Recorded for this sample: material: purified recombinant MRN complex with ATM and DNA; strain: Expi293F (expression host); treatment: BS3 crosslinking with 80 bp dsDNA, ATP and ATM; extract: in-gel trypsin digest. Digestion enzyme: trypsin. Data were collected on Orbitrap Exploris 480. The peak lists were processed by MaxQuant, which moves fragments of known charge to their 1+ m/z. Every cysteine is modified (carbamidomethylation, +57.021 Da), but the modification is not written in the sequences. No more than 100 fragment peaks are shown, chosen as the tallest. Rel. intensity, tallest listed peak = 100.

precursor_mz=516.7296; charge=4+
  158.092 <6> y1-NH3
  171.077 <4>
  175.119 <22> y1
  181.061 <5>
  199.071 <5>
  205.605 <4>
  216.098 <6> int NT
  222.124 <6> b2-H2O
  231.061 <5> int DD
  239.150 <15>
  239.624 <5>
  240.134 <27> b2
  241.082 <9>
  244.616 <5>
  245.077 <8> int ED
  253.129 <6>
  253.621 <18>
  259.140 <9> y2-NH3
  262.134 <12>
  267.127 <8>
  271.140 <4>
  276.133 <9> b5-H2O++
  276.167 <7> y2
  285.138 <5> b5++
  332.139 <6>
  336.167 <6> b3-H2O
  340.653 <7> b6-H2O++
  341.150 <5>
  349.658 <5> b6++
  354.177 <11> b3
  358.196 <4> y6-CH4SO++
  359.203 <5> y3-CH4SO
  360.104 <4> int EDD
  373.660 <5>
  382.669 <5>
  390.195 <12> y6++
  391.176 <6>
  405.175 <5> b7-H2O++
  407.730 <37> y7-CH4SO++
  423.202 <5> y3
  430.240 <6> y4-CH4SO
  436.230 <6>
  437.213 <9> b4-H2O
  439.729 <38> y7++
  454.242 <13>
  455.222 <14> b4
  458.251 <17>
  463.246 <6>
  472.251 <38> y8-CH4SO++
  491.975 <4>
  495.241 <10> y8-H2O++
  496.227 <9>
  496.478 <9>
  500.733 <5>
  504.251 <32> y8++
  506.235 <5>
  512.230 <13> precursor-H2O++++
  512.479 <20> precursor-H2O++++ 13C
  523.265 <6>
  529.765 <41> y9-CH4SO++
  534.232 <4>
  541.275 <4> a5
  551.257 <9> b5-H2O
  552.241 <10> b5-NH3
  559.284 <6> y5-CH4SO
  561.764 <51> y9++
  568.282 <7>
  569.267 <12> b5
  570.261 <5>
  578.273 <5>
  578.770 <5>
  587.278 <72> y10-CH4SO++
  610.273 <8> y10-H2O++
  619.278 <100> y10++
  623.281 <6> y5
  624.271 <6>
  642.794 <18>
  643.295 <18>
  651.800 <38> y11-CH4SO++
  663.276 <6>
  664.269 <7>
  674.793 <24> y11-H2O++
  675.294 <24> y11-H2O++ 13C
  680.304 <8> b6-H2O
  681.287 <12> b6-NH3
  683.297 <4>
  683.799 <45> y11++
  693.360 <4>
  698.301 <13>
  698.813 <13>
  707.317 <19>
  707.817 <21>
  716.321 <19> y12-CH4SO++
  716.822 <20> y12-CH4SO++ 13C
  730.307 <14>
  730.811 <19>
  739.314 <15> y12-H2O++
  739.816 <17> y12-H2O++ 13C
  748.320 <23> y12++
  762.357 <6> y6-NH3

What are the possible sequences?
- (-17.03)-QKNTNEEDDEVREAM(+15.99)TR: secure, 99%

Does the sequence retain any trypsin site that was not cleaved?
Cleavage was missed after K2 and R12, for a total of 2.

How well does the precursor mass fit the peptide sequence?
Calculation gives m/z 516.7288, hence an error of +1.5 ppm.

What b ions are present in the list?
b2, b3, b4, b5 and b6.